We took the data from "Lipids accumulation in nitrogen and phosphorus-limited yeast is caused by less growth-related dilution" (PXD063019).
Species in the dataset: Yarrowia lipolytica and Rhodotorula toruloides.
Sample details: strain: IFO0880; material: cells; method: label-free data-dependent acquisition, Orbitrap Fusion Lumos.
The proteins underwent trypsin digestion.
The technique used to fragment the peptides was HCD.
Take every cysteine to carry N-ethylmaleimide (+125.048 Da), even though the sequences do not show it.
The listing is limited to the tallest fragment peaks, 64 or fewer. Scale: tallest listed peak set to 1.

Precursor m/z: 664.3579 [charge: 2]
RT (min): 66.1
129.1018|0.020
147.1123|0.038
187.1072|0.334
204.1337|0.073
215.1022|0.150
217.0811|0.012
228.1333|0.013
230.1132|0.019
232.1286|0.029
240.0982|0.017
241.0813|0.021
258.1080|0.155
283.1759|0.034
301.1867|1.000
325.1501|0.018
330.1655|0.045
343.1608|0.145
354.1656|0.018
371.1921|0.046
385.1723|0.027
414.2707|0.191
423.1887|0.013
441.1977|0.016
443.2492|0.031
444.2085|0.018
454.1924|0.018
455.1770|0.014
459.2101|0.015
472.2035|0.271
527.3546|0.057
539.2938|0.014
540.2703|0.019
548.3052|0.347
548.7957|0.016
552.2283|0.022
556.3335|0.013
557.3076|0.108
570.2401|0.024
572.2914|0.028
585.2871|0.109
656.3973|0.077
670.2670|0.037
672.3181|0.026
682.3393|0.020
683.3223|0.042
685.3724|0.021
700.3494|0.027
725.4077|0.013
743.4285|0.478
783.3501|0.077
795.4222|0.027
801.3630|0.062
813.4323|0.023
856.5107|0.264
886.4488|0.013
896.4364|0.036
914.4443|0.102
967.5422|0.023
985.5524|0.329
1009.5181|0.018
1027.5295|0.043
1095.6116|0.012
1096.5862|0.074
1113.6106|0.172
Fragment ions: 147.11 y1, 204.13 y2, 301.19 y3, 414.27 y4, 527.35 y5, 656.40 y6, 743.43 y7, 856.51 y8, 985.55 y9, 1113.61 y10, 557.31 y10++, 215.10 b2, 343.16 b3, 472.20 b4, 585.29 b5, 672.32 b6, 801.36 b7, 914.44 b8, 1027.53 b9, 129.10 y1-H2O, 283.18 y3-H2O, 967.54 y9-H2O, 1095.61 y10-H2O, 1096.59 y10-NH3, 548.31 y10-H2O++, 548.80 y10-NH3++, 325.15 b3-H2O, 454.19 b4-H2O, 455.18 b4-NH3, 783.35 b7-H2O, 896.44 b8-H2O, 1009.52 b9-H2O, 187.11 a2, 444.21 a4, 886.45 a8, 217.08 int. SE, 228.13 int. VQ, 230.11 int. QE-CO, 240.10 int. QE-H2O, 258.11 int. QE, 330.17 int. EIS, 371.19 int. QEI, 443.25 int. ISEI, 459.21 int. EISE
Possible peptides:
1. DVQEISEILPGK | near certain, 99%
Mods: none; Calculated mass: 1326.7031 Da; Precursor mass error: -1.4 ppm; Matched intensity: 92%; Bond coverage: 10 of 11; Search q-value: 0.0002; Neutral mass: 1326.701 Da; Residues whose order the peaks leave open: D1-V2